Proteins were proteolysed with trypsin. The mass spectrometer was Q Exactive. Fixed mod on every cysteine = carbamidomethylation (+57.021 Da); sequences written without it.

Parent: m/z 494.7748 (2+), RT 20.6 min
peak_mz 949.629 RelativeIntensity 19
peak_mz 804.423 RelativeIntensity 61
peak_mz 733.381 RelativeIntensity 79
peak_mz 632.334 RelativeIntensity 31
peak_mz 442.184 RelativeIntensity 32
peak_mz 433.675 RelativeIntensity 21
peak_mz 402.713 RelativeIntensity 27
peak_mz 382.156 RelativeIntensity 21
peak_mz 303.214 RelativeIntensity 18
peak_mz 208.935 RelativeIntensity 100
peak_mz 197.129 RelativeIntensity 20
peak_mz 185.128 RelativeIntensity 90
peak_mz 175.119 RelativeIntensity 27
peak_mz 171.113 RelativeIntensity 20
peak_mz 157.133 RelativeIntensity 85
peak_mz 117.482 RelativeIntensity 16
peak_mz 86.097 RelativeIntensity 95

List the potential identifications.
LAATAEEKR, firm

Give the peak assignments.
175.119 (y1), 303.214 (y2), 632.334 (y5), 733.381 (y6), 804.423 (y7), 402.713 (y7^2), 185.128 (b2), 157.133 (a2), 86.097 (Imm-L/I)

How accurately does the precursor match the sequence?
Calculation gives m/z 494.7747, hence an error of +0.1 ppm.